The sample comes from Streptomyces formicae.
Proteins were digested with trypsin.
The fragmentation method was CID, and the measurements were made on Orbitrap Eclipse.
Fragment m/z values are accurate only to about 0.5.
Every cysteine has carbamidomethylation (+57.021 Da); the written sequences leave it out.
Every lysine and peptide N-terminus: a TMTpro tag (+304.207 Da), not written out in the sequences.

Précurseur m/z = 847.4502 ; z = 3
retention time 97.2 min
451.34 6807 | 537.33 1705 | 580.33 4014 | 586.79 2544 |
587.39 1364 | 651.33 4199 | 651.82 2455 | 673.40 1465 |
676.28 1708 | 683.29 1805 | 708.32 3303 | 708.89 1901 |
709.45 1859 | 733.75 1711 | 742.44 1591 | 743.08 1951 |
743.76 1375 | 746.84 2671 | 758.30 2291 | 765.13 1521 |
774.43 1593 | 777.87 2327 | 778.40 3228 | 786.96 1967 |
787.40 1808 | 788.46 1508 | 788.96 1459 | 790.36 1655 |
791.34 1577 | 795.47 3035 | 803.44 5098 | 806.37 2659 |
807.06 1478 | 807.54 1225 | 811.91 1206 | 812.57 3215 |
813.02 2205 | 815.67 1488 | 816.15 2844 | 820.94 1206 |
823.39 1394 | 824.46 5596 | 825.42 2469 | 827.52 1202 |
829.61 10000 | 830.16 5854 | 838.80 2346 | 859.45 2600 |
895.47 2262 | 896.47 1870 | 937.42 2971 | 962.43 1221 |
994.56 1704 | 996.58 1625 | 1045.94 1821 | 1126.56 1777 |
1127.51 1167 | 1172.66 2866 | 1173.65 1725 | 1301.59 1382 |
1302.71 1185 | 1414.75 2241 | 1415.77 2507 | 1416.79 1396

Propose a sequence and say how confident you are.
QAVLDELVELCAADEEK
How sure: near certain

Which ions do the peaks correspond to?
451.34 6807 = y1 | 537.33 1705 = n/a | 580.33 4014 = y2 | 586.79 2544 = b8 2+ |
587.39 1364 = n/a | 651.33 4199 = b9 2+ | 651.82 2455 = n/a | 673.40 1465 = n/a |
676.28 1708 = n/a | 683.29 1805 = n/a | 708.32 3303 = b10 2+ | 708.89 1901 = n/a |
709.45 1859 = y3 | 733.75 1711 = n/a | 742.44 1591 = n/a | 743.08 1951 = n/a |
743.76 1375 = n/a | 746.84 2671 = n/a | 758.30 2291 = n/a | 765.13 1521 = n/a |
774.43 1593 = n/a | 777.87 2327 = n/a | 778.40 3228 = n/a | 786.96 1967 = n/a |
787.40 1808 = n/a | 788.46 1508 = n/a | 788.96 1459 = n/a | 790.36 1655 = n/a |
791.34 1577 = n/a | 795.47 3035 = n/a | 803.44 5098 = n/a | 806.37 2659 = n/a |
807.06 1478 = n/a | 807.54 1225 = n/a | 811.91 1206 = n/a | 812.57 3215 = n/a |
813.02 2205 = n/a | 815.67 1488 = n/a | 816.15 2844 = n/a | 820.94 1206 = n/a |
823.39 1394 = b12 2+ | 824.46 5596 = y4 | 825.42 2469 = y4 isotope | 827.52 1202 = n/a |
829.61 10000 = n/a | 830.16 5854 = n/a | 838.80 2346 = n/a | 859.45 2600 = b13 2+ |
895.47 2262 = y5 | 896.47 1870 = n/a | 937.42 2971 = n/a | 962.43 1221 = n/a |
994.56 1704 = n/a | 996.58 1625 = n/a | 1045.94 1821 = n/a | 1126.56 1777 = y7 |
1127.51 1167 = y7 isotope | 1172.66 2866 = b8 | 1173.65 1725 = b8 isotope | 1301.59 1382 = n/a |
1302.71 1185 = n/a | 1414.75 2241 = b10 | 1415.77 2507 = n/a | 1416.79 1396 = n/a

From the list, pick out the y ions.
y1, y2, y3, y4, y5 and y7.

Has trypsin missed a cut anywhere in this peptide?
None.

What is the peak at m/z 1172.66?
Assignment for m/z 1172.66: b8, i.e. the first 8 residues (QAVLDELV), charge 1+.

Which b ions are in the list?
b8, b9, b10, b12 and b13.